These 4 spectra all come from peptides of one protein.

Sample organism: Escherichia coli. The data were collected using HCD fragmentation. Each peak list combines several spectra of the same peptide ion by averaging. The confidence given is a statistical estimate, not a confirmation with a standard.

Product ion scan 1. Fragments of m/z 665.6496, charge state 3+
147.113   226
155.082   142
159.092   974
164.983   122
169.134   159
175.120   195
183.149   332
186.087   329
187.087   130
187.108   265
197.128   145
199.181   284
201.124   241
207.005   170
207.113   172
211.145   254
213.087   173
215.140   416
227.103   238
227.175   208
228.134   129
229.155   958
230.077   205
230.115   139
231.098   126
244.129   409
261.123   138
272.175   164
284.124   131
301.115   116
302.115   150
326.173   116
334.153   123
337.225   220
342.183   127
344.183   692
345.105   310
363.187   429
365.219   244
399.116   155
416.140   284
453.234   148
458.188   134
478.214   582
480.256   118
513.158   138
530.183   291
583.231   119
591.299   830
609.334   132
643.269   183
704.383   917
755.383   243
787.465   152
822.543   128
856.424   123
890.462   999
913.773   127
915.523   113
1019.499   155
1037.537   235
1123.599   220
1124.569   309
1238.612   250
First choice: AAND(+43.99)DLLNSFWLLDSEK
Est. probability: 99%
Identified fragments:
147.113   226 (y1)
155.082   142 (?)
159.092   974 (immonium W)
164.983   122 (?)
169.134   159 (?)
175.120   195 (?)
183.149   332 (?)
186.087   329 (internal AN)
187.087   130 (?)
187.108   265 (?)
197.128   145 (?)
199.181   284 (internal LL-CO)
201.124   241 (?)
207.005   170 (?)
207.113   172 (?)
211.145   254 (?)
213.087   173 (?)
215.140   416 (?)
227.103   238 (?)
227.175   208 (internal LL)
228.134   129 (internal LN)
229.155   958 (?)
230.077   205 (?)
230.115   139 (?)
231.098   126 (y4-NH3++)
244.129   409 (?)
261.123   138 (?)
272.175   164 (?)
284.124   131 (?)
301.115   116 (?)
302.115   150 (?)
326.173   116 (?)
334.153   123 (internal FW)
337.225   220 (?)
342.183   127 (?)
344.183   692 (y6-NH3++)
345.105   310 (internal AND(+43.99))
363.187   429 (y3)
365.219   244 (?)
399.116   155 (b4-NH3)
416.140   284 (b4)
453.234   148 (?)
458.188   134 (?)
478.214   582 (y4)
480.256   118 (?)
513.158   138 (b5-H2O)
530.183   291 (?)
583.231   119 (?)
591.299   830 (y5)
609.334   132 (?)
643.269   183 (?)
704.383   917 (y6)
755.383   243 (?)
787.465   152 (?)
822.543   128 (?)
856.424   123 (?)
890.462   999 (y7)
913.773   127 (?)
915.523   113 (?)
1019.499   155 (?)
1037.537   235 (y8)
1123.599   220 (?)
1124.569   309 (y9)
1238.612   250 (y10)

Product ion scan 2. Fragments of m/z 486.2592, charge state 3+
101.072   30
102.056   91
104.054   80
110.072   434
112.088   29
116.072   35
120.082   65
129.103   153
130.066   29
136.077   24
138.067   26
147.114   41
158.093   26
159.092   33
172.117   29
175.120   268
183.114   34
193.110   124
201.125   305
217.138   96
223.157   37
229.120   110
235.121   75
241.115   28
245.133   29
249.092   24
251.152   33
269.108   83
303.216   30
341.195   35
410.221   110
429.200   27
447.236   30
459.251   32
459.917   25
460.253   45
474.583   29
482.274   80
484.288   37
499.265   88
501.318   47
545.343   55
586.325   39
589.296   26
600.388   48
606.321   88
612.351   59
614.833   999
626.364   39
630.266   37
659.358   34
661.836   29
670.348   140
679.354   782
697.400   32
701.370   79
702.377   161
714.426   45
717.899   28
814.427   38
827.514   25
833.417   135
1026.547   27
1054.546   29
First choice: VEGGQHLNVNVLR, carrying a sodium ion in place of a proton (+21.982 Da) at an undetermined site
Est. probability: 99%
Identified fragments:
101.072   30 (immonium Q)
102.056   91 (?)
104.054   80 (?)
110.072   434 (immonium H)
112.088   29 (immonium R-NH3)
116.072   35 (?)
120.082   65 (?)
129.103   153 (?)
130.066   29 (?)
136.077   24 (?)
138.067   26 (?)
147.114   41 (?)
158.093   26 (y1-NH3)
159.092   33 (?)
172.117   29 (?)
175.120   268 (y1)
183.114   34 (?)
193.110   124 (?)
201.125   305 (?)
217.138   96 (?)
223.157   37 (?)
229.120   110 (?)
235.121   75 (?)
241.115   28 (?)
245.133   29 (?)
249.092   24 (?)
251.152   33 (?)
269.108   83 (?)
303.216   30 (?)
341.195   35 (?)
410.221   110 (?)
429.200   27 (b8++)
447.236   30 (?)
459.251   32 (?)
459.917   25 (?)
460.253   45 (?)
474.583   29 (?)
482.274   80 (?)
484.288   37 (y4-NH3)
499.265   88 (?)
501.318   47 (y4)
545.343   55 (?)
586.325   39 (?)
589.296   26 (?)
600.388   48 (y5)
606.321   88 (?)
612.351   59 (?)
614.833   999 (?)
626.364   39 (?)
630.266   37 (b6)
659.358   34 (?)
661.836   29 (?)
670.348   140 (y12-H2O++)
679.354   782 (y12++)
697.400   32 (y6-NH3)
701.370   79 (?)
702.377   161 (?)
714.426   45 (y6)
717.899   28 (?)
814.427   38 (?)
827.514   25 (y7)
833.417   135 (?)
1026.547   27 (?)
1054.546   29 (?)

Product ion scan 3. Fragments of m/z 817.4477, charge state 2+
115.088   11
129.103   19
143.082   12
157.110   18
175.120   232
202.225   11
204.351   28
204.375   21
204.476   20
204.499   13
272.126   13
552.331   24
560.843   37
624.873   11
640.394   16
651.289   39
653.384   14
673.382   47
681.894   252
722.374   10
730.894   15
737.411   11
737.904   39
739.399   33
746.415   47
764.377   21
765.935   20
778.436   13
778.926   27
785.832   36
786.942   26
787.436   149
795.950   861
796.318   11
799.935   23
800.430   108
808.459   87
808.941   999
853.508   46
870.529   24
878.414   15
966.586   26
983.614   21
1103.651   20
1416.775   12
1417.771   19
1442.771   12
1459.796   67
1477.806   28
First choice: (+43.01)-VEGGQHLNVNVLRR
Est. probability: 99%
Identified fragments:
115.088   11 (a1)
129.103   19 (?)
143.082   12 (b1)
157.110   18 (y1-H2O)
175.120   232 (y1)
202.225   11 (?)
204.351   28 (?)
204.375   21 (?)
204.476   20 (?)
204.499   13 (?)
272.126   13 (b2)
552.331   24 (y9-NH3++)
560.843   37 (y9++)
624.873   11 (y10++)
640.394   16 (y5-NH3)
651.289   39 (b6)
653.384   14 (y11++)
673.382   47 (y12-NH3++)
681.894   252 (y12++)
722.374   10 (?)
730.894   15 (?)
737.411   11 (y13-H2O++)
737.904   39 (y13-NH3++)
739.399   33 (?)
746.415   47 (y13++)
764.377   21 (b7)
765.935   20 (?)
778.436   13 (?)
778.926   27 (?)
785.832   36 (?)
786.942   26 (?)
787.436   149 (?)
795.950   861 (?)
796.318   11 (?)
799.935   23 (?)
800.430   108 (?)
808.459   87 (?)
808.941   999 (precursor-NH3++)
853.508   46 (y7-NH3)
870.529   24 (y7)
878.414   15 (b8)
966.586   26 (y8-NH3)
983.614   21 (y8)
1103.651   20 (y9-NH3)
1416.775   12 (?)
1417.771   19 (?)
1442.771   12 (b13-NH3)
1459.796   67 (b13)
1477.806   28 (?)

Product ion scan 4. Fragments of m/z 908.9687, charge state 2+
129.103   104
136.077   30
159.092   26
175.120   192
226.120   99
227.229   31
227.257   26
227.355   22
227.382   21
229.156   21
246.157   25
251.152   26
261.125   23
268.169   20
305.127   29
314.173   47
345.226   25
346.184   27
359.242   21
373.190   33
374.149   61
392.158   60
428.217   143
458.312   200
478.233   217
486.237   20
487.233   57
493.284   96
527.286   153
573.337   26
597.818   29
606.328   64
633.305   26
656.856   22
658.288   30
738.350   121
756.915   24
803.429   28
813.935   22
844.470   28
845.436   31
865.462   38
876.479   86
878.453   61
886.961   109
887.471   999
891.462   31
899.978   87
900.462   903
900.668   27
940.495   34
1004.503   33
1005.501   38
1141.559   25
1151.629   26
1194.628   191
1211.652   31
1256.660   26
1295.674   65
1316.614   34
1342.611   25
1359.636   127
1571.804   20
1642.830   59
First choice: (+43.01)-FNSLTPEQQRDVIAR
Est. probability: 99%
Identified fragments:
129.103   104 (?)
136.077   30 (?)
159.092   26 (?)
175.120   192 (y1)
226.120   99 (?)
227.229   31 (?)
227.257   26 (?)
227.355   22 (?)
227.382   21 (?)
229.156   21 (?)
246.157   25 (y2)
251.152   26 (?)
261.125   23 (?)
268.169   20 (?)
305.127   29 (b2)
314.173   47 (?)
345.226   25 (?)
346.184   27 (?)
359.242   21 (y3)
373.190   33 (?)
374.149   61 (b3-H2O)
392.158   60 (b3)
428.217   143 (?)
458.312   200 (y4)
478.233   217 (?)
486.237   20 (?)
487.233   57 (b4-H2O)
493.284   96 (y8++)
527.286   153 (?)
573.337   26 (y5)
597.818   29 (y10-NH3++)
606.328   64 (y10++)
633.305   26 (?)
656.856   22 (y11++)
658.288   30 (?)
738.350   121 (?)
756.915   24 (y13++)
803.429   28 (?)
813.935   22 (y14++)
844.470   28 (?)
845.436   31 (?)
865.462   38 (?)
876.479   86 (?)
878.453   61 (?)
886.961   109 (?)
887.471   999 (?)
891.462   31 (?)
899.978   87 (?)
900.462   903 (precursor-NH3++)
900.668   27 (?)
940.495   34 (?)
1004.503   33 (?)
1005.501   38 (?)
1141.559   25 (?)
1151.629   26 (?)
1194.628   191 (y10-NH3)
1211.652   31 (y10)
1256.660   26 (?)
1295.674   65 (y11-NH3)
1316.614   34 (?)
1342.611   25 (b11-NH3)
1359.636   127 (b11)
1571.804   20 (?)
1642.830   59 (b14)

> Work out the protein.
Autonomous glycyl radical cofactor (grcA, P68066).

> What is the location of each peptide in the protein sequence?
AANDDLLNSFWLLDSEK (10-26), VEGGQHLNVNVLR (67-79), VEGGQHLNVNVLRR (67-80), FNSLTPEQQRDVIAR (107-121).

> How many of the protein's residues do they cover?
That is 46 of 127 residues, so 36%.